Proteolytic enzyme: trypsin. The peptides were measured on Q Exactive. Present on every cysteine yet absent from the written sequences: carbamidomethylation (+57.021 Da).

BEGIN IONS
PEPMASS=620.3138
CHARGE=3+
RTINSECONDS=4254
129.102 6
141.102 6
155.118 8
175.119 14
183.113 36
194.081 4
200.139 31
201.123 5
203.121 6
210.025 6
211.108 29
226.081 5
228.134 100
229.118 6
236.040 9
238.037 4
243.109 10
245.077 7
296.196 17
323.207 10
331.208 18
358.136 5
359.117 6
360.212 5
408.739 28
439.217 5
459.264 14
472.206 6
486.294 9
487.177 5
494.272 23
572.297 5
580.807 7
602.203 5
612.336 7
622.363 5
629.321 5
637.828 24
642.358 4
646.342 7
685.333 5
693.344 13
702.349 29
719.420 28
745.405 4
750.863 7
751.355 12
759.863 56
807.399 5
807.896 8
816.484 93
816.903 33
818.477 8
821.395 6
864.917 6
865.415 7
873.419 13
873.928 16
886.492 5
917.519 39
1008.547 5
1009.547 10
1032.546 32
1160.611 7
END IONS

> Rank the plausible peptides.
LNIDENQDTPPKYGVR, probability 0.99

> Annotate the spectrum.
228.134	b2
759.863	y13^2+
917.519	y8
1032.546	y9
200.139	a2
702.349	y12^2+
211.108	b2-NH3
408.739	y7^2+
719.420	y6
637.828	y11^2+
494.272	y4
331.208	y3
873.928	y15^2+ isotope
459.264	y8^2+
175.119	y1
873.419	y15^2+
693.344	y12-H2O^2+
751.355	y13-NH3^2+
243.109	internal-NQ
323.207	b3-H2O
807.896	y14-NH3^2+
865.415	y15-NH3^2+ isotope
1160.611	y10
750.863	y13-H2O^2+
580.807	y10^2+
245.077	internal-DE
229.118	internal-ID
864.917	y15-NH3^2+
359.117	internal-DEN
472.206	internal-NIDE
807.399	y14-H2O^2+
487.177	internal-DENQ
360.212	y6^2+
439.217	b4-NH3
622.363	y5
572.297	y10-NH3^2+
201.123	internal-ID-CO
358.136	internal-NQD
629.321	y11-NH3^2+
642.358	internal-PPKYGV

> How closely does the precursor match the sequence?
Error -1.4 ppm vs. calculated m/z 620.3146.

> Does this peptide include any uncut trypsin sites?
The enzyme failed to cut after K12, giving a count of 1.

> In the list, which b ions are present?
b2.